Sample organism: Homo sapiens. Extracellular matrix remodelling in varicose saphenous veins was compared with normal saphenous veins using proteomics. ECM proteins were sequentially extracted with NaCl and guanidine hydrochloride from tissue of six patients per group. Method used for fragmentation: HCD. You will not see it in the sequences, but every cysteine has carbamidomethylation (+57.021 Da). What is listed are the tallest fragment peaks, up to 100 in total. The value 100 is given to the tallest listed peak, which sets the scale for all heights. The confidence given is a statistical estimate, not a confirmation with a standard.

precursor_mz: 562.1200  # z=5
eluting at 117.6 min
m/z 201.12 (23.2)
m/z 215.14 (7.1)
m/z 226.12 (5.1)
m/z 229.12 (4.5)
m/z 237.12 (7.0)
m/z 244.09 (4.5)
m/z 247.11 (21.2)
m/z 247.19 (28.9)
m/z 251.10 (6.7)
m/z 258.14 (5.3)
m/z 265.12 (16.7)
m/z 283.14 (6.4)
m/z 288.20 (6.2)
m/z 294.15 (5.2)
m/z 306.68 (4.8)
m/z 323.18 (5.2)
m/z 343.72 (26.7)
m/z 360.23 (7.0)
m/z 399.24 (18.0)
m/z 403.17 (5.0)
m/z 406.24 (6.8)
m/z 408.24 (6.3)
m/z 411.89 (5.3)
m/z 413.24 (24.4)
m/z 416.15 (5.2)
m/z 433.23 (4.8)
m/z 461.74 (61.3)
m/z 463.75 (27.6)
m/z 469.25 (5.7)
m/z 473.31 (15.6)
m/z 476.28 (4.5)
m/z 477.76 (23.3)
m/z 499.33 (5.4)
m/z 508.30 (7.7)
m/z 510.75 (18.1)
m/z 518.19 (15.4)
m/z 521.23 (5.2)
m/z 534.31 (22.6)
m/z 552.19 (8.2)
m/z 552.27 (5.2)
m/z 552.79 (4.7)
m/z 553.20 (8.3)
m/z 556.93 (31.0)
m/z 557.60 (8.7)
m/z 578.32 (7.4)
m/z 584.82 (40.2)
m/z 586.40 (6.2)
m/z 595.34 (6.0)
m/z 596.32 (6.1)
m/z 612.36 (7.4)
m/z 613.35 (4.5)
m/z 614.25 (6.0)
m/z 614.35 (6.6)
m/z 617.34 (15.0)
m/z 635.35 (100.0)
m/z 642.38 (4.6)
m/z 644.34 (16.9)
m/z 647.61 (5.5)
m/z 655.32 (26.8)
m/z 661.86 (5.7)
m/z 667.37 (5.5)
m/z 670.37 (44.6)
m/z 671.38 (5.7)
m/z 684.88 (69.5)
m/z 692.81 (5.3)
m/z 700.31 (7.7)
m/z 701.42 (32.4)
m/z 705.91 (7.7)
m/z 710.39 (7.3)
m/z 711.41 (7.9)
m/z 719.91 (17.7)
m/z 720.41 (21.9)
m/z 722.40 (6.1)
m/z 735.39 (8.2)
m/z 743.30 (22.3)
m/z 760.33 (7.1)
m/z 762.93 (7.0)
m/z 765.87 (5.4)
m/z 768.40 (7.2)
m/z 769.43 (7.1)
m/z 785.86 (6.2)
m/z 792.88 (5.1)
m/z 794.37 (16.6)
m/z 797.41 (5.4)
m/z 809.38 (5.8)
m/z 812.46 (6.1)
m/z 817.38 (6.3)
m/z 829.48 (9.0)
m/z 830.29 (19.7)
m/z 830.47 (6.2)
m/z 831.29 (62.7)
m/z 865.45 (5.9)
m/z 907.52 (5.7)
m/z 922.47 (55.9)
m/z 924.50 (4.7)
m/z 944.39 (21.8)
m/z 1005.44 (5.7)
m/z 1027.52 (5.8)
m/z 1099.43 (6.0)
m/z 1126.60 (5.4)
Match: ALKDTLTSRPAQGVVTTLENVSPPRR (90%)
PTMs: none | Monoisotopic mass: 2805.5461 Da | Mass error: +6.2 ppm | Source protein: Fibronectin (FN1, P02751) | Residues: 1885-1910 | Species: Homo sapiens | Order taken from the database: A1-L6, T7-S8, R9-Q12, N20-V21, S22-R26
Annotated peaks: 612.36 y5 | 306.68 y5++ | 413.24 y7++ | 477.76 y8++ | 534.31 y9++ | 584.82 y10++ | 635.35 y11++ | 684.88 y12++ | 762.93 y14++ | 722.40 y20+++ | 642.38 b6 | 830.47 b8 | 670.37 b13++ | 719.91 b14++ | 769.43 b15++ | 508.30 y4-NH3 | 595.34 y5-NH3 | 469.25 y8-NH3++ | 812.46 b8-H2O | 661.86 b13-NH3++